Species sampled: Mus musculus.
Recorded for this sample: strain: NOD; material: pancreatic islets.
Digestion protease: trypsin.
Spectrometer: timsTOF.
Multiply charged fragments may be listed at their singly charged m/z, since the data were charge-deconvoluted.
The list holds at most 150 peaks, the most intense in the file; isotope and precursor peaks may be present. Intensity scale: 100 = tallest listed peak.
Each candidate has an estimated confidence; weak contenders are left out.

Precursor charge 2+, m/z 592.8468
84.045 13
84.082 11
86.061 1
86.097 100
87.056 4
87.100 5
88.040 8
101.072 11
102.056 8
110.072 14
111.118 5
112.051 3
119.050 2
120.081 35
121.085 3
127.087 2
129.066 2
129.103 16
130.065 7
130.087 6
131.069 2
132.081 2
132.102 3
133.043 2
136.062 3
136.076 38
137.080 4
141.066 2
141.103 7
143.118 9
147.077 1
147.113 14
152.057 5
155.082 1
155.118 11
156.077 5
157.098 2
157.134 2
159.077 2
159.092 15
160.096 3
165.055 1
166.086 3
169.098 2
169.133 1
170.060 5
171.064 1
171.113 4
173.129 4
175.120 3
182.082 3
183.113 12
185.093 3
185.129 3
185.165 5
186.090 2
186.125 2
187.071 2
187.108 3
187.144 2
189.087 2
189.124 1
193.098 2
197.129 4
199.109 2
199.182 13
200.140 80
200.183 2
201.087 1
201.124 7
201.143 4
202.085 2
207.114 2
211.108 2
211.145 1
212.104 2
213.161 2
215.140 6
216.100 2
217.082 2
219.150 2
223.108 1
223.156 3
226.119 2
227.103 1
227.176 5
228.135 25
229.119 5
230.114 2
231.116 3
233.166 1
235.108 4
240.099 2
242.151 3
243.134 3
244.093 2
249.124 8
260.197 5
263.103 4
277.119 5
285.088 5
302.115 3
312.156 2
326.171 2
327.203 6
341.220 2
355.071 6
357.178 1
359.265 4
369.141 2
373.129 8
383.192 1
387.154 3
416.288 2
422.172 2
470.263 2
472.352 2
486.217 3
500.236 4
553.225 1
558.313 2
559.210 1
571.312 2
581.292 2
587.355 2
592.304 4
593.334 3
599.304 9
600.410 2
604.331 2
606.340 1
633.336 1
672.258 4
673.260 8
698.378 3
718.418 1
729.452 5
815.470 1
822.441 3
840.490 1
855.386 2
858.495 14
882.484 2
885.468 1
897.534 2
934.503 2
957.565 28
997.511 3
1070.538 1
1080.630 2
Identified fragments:
y1 147.113
y2 260.197
y3 359.265
y4 472.352
y5 600.410
y6 729.452
y7 858.495
y8 957.565
b2 228.135
b3 327.203
y1-H2O 129.103
y1-NH3 130.087
y7-H2O 840.490
b2-NH3 211.108
a1 87.056
a2 200.140
int(QLV) 341.220
int(EEQ-H2O) 369.141
int(EEQ) 387.154
int(EQLV) 470.263
int(VEEQ) 486.217
int(EEQL) 500.236
E-H2O immonium 84.045
K-NH3 immonium 84.082
L/I immonium 86.097
Q immonium 101.072
E immonium 102.056
L/I immonium isotope 87.100
Peptide: NIVEEQLVLK
Chance of being right: 0.99
Mods: none | Formula: C53H93N13O17 | Precursor mass error: -1.8 ppm | Matched intensity: 44% | Neutral mass: 1183.679 Da | Residues the ladder does not order: N1-I2